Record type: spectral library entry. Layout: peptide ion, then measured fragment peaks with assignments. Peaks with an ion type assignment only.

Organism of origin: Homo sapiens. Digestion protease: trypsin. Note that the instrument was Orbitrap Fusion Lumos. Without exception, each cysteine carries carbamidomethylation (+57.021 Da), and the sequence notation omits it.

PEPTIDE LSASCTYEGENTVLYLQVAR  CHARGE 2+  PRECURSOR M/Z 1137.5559
175.118 14 y1
183.113 8 b2-H2O
201.123 5 b2
246.107 4 internal SAS
246.156 14 y2
248.070 4 internal SC
254.149 10 b3-H2O
341.180 6 b4-H2O
345.224 16 y3
359.193 7 b4
473.283 28 y4
586.365 33 y5
749.430 50 y6
862.513 50 y7
894.365 5 b8-H2O
961.580 17 y8
1062.632 18 y9
1176.670 40 y10
1345.699 7 y12-NH3
1362.735 100 y12
1473.763 7 y13-H2O
1474.767 10 y13-H2O isotope
1491.776 67 y13
1654.838 45 y14
1738.855 6 y15-NH3
1755.890 23 y15
1915.910 10 y16
Confidence: 99%

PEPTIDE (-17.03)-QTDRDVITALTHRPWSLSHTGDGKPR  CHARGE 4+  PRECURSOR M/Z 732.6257
175.118 6 y1
425.221 9 y8-H2O++
434.225 11 y8++
457.287 21 y4
599.245 5 b5
629.335 33 y6
698.313 7 b6
719.363 6 y13++
728.124 47 p-H2O++++
728.374 100 p-NH3++++
728.623 64 p-NH3++++ isotope
730.382 46 y7
767.059 7 b20+++
811.397 6 b7
824.412 5 b22+++
865.946 6 y15++
867.442 8 y8
916.462 7 y16++
921.963 4 b16-H2O++
922.461 6 b16-NH3++
954.471 6 y9
983.476 6 b9
987.509 14 b17++
1022.020 23 b18-H2O++
1031.025 25 b18++
1059.040 5 y19++
1059.546 8 y19++ isotope
Confidence: 99%

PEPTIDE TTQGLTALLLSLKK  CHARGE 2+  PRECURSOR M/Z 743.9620
129.102 34 y1-H2O
130.086 23 y1-NH3
147.113 20 y1
175.106 13 a2
185.092 24 b2-H2O
203.102 15 b2
275.210 16 y2
313.150 15 b3-H2O
388.179 21 b4
475.325 22 y4
588.410 14 y5
634.404 38 y12-NH3++
701.491 21 y6
814.570 29 y7
885.609 50 y8
986.659 100 y9
1099.744 23 y10
1156.764 100 y11
1284.830 32 y12
Confidence: 99%